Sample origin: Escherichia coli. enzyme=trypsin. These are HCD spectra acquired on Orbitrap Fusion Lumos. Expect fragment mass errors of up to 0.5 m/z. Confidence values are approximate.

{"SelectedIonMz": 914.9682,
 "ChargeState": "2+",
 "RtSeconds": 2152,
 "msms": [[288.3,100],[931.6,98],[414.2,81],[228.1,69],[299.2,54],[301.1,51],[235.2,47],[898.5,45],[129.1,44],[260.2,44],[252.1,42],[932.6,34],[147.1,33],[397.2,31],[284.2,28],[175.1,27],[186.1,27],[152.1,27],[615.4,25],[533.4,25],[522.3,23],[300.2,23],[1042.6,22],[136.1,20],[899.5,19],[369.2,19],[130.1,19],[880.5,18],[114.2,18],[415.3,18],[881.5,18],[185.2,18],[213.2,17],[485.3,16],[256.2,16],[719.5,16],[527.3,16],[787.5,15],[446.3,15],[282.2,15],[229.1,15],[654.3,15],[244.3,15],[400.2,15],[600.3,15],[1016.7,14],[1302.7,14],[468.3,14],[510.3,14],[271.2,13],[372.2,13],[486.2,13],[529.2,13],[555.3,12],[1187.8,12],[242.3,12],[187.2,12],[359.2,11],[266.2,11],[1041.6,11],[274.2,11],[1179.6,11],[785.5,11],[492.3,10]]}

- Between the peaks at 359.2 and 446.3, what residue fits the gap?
  The observed gap, 87.1, agrees with the residue mass of serine (S), 87.0.

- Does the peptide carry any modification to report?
  Yes, modified as follows: acetylation on the N-terminus.

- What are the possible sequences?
  [+42.0106]-ANADLDKQPDSVSSVLK - secure, 99%

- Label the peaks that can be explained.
  114.2 b1, 129.1 y1-H2O, 147.1 y1, 228.1 b2, 242.3 y2-H2O, 260.2 y2, 271.2 a3, 282.2 b3-NH3, 299.2 b3, 359.2 y3, 397.2 b4-NH3, 414.2 b4, 415.3 b4 isotope, 446.3 y4, 510.3 b5-NH3, 527.3 b5, 533.4 y5, 615.4 y6-NH3, 719.5 y7, 785.5 b15^2+, 880.5 b8-H2O, 898.5 b8, 899.5 b8 isotope, 931.6 y9, 932.6 y9 isotope, 1042.6 y10-NH3, 1179.6 b11-H2O, 1187.8 y11, 1302.7 y12

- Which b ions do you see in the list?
  b1, b2, b3, b4, b5, b8 and b15.

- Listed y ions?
  y1, y2, y3, y4, y5, y7, y9, y11 and y12.

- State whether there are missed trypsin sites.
  1 altogether: after K7.